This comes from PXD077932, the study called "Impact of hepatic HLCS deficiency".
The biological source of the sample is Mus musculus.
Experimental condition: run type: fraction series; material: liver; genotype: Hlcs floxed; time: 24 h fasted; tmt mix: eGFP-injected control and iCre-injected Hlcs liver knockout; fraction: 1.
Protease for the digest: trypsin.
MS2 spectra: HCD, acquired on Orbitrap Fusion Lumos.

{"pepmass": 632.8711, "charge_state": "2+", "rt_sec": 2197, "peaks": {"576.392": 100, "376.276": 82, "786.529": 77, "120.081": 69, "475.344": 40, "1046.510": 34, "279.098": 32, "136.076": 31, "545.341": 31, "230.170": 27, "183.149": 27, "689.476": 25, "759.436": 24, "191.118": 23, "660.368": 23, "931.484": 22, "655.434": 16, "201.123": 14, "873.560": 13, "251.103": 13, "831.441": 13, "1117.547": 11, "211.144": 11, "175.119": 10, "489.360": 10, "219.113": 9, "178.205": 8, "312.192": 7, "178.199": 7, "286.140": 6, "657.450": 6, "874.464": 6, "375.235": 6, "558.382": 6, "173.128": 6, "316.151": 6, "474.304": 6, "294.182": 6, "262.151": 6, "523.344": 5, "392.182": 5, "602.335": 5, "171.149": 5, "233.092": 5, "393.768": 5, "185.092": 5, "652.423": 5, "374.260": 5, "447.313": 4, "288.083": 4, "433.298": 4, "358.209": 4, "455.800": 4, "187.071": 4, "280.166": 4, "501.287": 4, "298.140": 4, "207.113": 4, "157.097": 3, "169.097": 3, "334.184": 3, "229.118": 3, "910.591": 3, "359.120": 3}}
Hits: {"YDLSPITVK(+229.16)": "99%"}
Calculated monoisotopic mass: 1263.7277 Da | Matched intensity: 56% | Backbone bonds with an ion: 7 of 8 | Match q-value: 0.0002 | From protein: Endoplasmic reticulum-Golgi intermediate compartment protein 1 (Ergic1, Q9DC16) | Residues: 233-241 | Precursor neutral mass: 1263.728 Da
Peak annotations:
mz,ion
376.276,y1
475.344,y2
576.392,y3
689.476,y4
786.529,y5
393.768,y5 2+
873.560,y6
279.098,b2
392.182,b3
558.382,y3-H2O
251.103,a2
157.097,int(SP-CO)
173.128,int(LS-CO)
183.149,int(PI-CO)
185.092,int(SP)
201.123,int(LS)
211.144,int(PI)
229.118,int(DL)
294.182,int(PIT-H2O)
298.140,int(DLS-H2O)
312.192,int(PIT)
316.151,int(DLS)
136.076,imm Y
230.170,cleaved tag